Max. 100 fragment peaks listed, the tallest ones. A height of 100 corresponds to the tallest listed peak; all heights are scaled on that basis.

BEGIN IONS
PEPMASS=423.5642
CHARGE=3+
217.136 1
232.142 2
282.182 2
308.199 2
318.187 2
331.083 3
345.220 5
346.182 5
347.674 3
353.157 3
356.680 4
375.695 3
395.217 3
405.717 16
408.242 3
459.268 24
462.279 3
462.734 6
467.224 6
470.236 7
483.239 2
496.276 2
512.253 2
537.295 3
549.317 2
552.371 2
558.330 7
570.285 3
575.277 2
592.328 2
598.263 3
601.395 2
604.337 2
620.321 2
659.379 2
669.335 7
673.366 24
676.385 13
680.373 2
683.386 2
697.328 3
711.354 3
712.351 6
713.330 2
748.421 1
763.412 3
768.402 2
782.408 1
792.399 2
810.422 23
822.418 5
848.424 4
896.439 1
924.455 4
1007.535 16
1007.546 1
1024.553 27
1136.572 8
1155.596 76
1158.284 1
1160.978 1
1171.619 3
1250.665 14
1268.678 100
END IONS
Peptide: LMK[hydroxyisobutyryl]HDVNLGR - 90%
PTMs: hydroxyisobutyrylation on K3
Elemental formula: C54H93N17O16S
Error: +0.1 ppm
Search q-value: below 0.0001
Organism: Mus musculus
Neutral mass: 1267.671 Da
Residues whose order the peaks leave open: G9-R10
Ion assignments: 217.136 (a2), 232.142 (y2), 318.187 (int(MK[hydroxyisobutyryl]-28)), 345.220 (y3), 346.182 (int(MK[hydroxyisobutyryl])), 405.717 (b6^2+), 459.268 (b3), 462.734 (b7^2+), 467.224 (int(K[hydroxyisobutyryl]HD)), 483.239 (int(MK[hydroxyisobutyryl]H)), 558.330 (y5), 598.263 (int(MK[hydroxyisobutyryl]HD)), 673.366 (y6), 711.354 (b5), 792.399 (b6-18), 810.422 (b6), 924.455 (b7), 1007.535 (y8-17), 1024.553 (y8), 1155.596 (y9), 1268.678 (parent)

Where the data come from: The origin of the sample is Mus musculus. Sample conditions: material: kidney. Proteins were digested with trypsin. Spectrometer: timsTOF Pro. These are deconvoluted peaks, so an ion of higher charge, the precursor included, can appear at its 1+ m/z.